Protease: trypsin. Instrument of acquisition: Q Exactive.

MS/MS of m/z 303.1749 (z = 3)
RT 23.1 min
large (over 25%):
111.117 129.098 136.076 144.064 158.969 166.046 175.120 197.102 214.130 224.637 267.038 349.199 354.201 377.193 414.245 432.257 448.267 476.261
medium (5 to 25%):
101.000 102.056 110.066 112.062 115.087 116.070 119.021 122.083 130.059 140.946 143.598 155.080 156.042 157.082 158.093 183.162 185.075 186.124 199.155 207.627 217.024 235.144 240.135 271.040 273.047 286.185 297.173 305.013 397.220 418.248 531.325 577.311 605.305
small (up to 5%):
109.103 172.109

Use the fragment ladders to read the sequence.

The precursor at m/z 303.1749 with charge 3+ has a neutral mass of 906.503 Da.

y series, read from the C-terminus, starting from water plus a proton (19.018):
y1 175.120: +156.102 = R
y3 432.257: +257.137 = a gap (could be E + K, or R + T, in either order)
y4 531.325: +99.068 = V
Subtract the last y ion from the whole peptide (MH+): 376.19 = residues not identified by this step

The b series is read from the N-terminus and starts from a proton (1.007):
b2 214.130: +213.123 = a gap (could be G + R, or N + V, in either order)
b3 377.193: +163.063 = Y
b4 476.261: +99.068 = V
b5 605.305: +129.044 = E
What remains between the final b ion and the whole peptide (MH+, less water)? 284.19 = a gap (could be K + R, in either order)

Given the precursor mass, the b ion at 605.305 and the y ion at 175.120 break bonds that are 128.09 apart: K

What the steps support is <213.123>YVEKR; they leave the rest open.

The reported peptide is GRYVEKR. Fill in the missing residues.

Gap 213.123 -> GR (213.123)
Its calculated mass is 906.504 Da, and the precursor gives 906.503.

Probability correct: 99%
Fragment annotation: 175.120 y1, 432.257 y3, 531.325 y4, 214.130 b2, 377.193 b3, 476.261 b4, 605.305 b5, 158.093 y1-NH3, 286.185 y2-NH3, 143.598 y2-NH3 2+, 414.245 y3-H2O, 207.627 y3-H2O 2+, 197.102 b2-NH3, 349.199 a3, 448.267 a4, 577.311 a5, 297.173 prec-H2O 3+, 102.056 imm(E), 136.076 imm(Y)